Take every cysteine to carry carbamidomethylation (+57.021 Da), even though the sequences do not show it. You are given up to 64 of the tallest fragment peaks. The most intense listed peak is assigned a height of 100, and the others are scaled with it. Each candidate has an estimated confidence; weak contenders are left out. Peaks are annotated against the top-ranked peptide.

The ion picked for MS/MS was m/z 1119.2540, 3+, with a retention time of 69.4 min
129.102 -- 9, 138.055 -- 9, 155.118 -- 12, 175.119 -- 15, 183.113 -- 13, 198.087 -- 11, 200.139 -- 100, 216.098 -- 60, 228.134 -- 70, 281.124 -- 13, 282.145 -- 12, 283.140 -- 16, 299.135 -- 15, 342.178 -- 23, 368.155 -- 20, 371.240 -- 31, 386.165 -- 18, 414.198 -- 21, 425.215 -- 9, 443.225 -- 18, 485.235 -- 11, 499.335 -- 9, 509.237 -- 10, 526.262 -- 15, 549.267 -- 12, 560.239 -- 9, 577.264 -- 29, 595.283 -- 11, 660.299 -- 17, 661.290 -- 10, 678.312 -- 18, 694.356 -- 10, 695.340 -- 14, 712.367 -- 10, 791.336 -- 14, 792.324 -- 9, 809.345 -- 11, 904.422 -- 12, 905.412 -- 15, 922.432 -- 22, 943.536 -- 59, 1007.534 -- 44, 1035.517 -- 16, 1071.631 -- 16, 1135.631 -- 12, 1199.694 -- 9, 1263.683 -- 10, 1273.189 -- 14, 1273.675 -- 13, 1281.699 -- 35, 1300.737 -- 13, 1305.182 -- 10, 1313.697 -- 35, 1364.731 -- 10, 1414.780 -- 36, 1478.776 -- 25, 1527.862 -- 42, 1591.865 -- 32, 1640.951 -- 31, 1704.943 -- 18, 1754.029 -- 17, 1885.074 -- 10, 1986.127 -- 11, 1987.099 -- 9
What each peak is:
| m/z | ion |
|---|---|
| 175.119 | y1 |
| 200.139 | a2 |
| 228.134 | b2 |
| 342.178 | b3 |
| 371.240 | y3 |
| 414.198 | int(PTTN) |
| 425.215 | b4-H2O |
| 443.225 | b4 |
| 499.335 | y4 |
| 526.262 | b5-H2O |
| 577.264 | int(PTTNY) |
| 678.312 | int(PTTNYT) |
| 712.367 | b7-H2O |
| 943.536 | y8-CH4SO |
| 1007.534 | y8 |
| 1071.631 | y9-CH4SO |
| 1135.631 | y9 |
| 1199.694 | y10-CH4SO |
| 1263.683 | y10 |
| 1281.699 | y22-CH4SO 2+ |
| 1300.737 | y11-CH4SO |
| 1313.697 | y22 2+ |
| 1364.731 | y11 |
| 1414.780 | y12-CH4SO |
| 1478.776 | y12 |
| 1527.862 | y13-CH4SO |
| 1591.865 | y13 |
| 1640.951 | y14-CH4SO |
| 1704.943 | y14 |
| 1754.029 | y15-CH4SO |
| 1885.074 | y16-CH4SO |
| 1986.127 | y17-CH4SO |
Interpretation: NINTTSVPTTNYTMLIINTQKPYM(ox)TKPVR (99%)
Modified residues: oxidation on M24
Chemical formula: C147H243N39O46S2
Calculated mass: 3354.7316 Da
Precursor mass error: +2.6 ppm
Intensity explained: 64%
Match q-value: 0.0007
Order not shown by the fragments: N1-I2, T5-V7, P8-L15, P22-T25, P27-V28

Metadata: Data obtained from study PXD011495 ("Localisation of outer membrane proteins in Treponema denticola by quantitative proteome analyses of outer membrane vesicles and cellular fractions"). The sample was obtained from Treponema denticola ATCC 35405. Experimental condition: strain: ATCC 35405. Protease for the digest: trypsin. Data acquired on Q Exactive.